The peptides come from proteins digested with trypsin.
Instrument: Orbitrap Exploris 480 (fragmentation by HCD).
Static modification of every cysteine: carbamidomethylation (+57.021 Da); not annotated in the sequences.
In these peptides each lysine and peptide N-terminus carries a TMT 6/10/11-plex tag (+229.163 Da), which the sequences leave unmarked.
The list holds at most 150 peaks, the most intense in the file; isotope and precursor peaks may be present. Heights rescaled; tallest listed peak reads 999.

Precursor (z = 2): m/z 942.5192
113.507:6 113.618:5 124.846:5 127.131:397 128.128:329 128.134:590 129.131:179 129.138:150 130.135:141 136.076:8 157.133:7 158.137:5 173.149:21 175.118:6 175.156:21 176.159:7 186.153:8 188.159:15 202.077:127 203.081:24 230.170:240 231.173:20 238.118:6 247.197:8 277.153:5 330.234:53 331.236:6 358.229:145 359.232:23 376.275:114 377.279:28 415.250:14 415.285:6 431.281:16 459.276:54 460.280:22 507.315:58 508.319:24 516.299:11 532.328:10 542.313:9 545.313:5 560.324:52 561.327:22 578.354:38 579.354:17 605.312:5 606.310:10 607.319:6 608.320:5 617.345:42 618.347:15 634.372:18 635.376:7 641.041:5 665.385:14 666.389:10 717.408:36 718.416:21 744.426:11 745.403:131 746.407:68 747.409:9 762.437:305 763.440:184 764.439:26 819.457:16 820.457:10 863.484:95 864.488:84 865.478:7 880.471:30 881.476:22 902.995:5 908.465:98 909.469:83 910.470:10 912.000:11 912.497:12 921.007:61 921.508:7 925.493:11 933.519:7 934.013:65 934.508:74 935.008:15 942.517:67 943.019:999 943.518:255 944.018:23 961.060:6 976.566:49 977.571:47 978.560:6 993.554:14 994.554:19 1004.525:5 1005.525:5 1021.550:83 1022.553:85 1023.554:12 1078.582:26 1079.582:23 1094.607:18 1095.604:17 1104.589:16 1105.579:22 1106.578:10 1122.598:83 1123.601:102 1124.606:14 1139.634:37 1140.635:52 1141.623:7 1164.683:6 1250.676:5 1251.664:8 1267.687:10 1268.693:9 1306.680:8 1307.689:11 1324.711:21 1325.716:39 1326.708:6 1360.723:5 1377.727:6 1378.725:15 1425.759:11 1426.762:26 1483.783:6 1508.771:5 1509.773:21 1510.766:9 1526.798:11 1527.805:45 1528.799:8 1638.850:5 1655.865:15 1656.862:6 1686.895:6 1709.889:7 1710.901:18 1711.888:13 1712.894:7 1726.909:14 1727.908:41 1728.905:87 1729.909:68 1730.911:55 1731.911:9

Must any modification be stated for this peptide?
No reportable modification.

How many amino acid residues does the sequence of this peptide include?
Number of residues: 13.

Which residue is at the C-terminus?
It is lysine (K).

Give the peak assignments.
376.275  y1 +K
507.315  y2 +M
578.354  y3 +A
665.385  y4 +S
762.437  y5 +P
863.484  y6 +T
976.566  y7 +L
1139.634  y8 +Y
1267.687  y9 +Q
1324.711  y10 +G
1425.759  y11 +T
1526.798  y12 +T
358.229  b1 +Q
459.276  b2 +T
560.324  b3 +T
617.345  b4 +G
745.403  b5 +Q
908.465  b6 +Y
1021.550  b7 +L
1122.598  b8 +T
1306.680  b10 +PS
1377.727  b11 +A
1508.771  b12 +M
744.426  y5-H2O
1307.689  y10-NH3
1509.773  y12-NH3
542.313  b3-H2O
1004.525  b7-NH3
1104.589  b8-H2O
1105.579  b8-NH3
330.234  a1
431.281  a2
532.328  a3
717.408  a5
880.471  a6
993.554  a7
1094.607  a8
933.519  prec-H2O^2+
942.517  prec^2+
277.153  int YL
136.076  immonium Y
230.170  tag ion
127.131  tag reporter
128.128  tag reporter
128.134  tag reporter
129.131  tag reporter
129.138  tag reporter
130.135  tag reporter
231.173  tag ion M+1
331.236  a1 M+1
359.232  b1 M+1
377.279  y1 M+1
460.280  b2 M+1
508.319  y2 M+1
561.327  b3 M+1
579.354  y3 M+1
618.347  b4 M+1
666.389  y4 M+1
718.416  a5 M+1
746.407  b5 M+1
747.409  b5 M+2
763.440  y5 M+1
764.439  y5 M+2
864.488  y6 M+1
881.476  a6 M+1
909.469  b6 M+1
910.470  b6 M+2
977.571  y7 M+1
1005.525  b7-NH3 M+1
1022.553  b7 M+1
1023.554  b7 M+2
1095.604  a8 M+1
1106.578  b8-NH3 M+1
1123.601  b8 M+1
1124.606  b8 M+2
1140.635  y8 M+1
1268.693  y9 M+1
1510.766  y12-NH3 M+1

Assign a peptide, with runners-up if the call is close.
QTTGQYLTPSAMK (0.99)

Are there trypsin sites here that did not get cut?
Count: 0.

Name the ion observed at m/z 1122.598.
m/z 1122.598 represents b8, namely the first 8 residues (QTTGQYLT), charge 1+.

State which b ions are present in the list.
b1, b2, b3, b4, b5, b6, b7, b8, b10, b11 and b12.